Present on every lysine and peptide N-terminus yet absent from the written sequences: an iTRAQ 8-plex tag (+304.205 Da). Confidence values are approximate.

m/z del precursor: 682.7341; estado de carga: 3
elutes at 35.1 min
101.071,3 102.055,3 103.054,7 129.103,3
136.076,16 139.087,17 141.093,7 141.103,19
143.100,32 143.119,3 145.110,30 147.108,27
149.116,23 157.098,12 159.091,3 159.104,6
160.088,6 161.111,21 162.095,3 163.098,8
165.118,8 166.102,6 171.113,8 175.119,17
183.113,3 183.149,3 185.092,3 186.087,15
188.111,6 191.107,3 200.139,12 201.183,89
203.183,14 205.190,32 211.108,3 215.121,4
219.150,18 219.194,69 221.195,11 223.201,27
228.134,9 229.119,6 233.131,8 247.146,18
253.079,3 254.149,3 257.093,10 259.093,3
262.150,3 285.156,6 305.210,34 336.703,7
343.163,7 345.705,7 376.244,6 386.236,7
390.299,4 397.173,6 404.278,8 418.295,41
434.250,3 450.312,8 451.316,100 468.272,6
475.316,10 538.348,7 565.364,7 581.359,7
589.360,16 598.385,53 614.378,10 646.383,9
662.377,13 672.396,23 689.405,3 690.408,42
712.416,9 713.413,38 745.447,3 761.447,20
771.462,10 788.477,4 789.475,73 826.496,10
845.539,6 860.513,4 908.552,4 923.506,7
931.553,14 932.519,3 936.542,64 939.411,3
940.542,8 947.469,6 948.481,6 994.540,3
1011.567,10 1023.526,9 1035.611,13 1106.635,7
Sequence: LGNTVFVANLDFK [high]
Calculated monoisotopic mass: 2045.1771 Da | Error: +1.7 ppm | Share of listed intensity explained: 40% | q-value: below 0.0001 | Observed mass: 2045.180 Da | Order not shown by the fragments: none
Assigned peaks: 451.32 y1, 598.39 y2, 713.41 y3, 826.50 y4, 940.54 y5, 1011.57 y6, 418.30 b1, 475.32 b2, 589.36 b3, 690.41 b4, 789.48 b5, 936.54 b6, 1035.61 b7, 581.36 y2-NH3, 923.51 y5-NH3, 994.54 y6-NH3, 672.40 b4-H2O, 771.46 b5-H2O, 390.30 a1, 908.55 a6, 285.16 VAN internal, 305.21 cleaved tag

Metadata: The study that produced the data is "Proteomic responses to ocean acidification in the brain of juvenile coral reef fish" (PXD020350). The sample was sourced from Acanthochromis polyacanthus. Sample conditions: material: whole brain; time: juvenile, 5 weeks old; extract: protein, tryptic peptides, SCX fractionated; mixed channels: control and elevated CO2 (short-term, long-term, inter-generational) for sensitive and tolerant parental phenotypes. Proteolysis: trypsin. Measured on Q Exactive HF.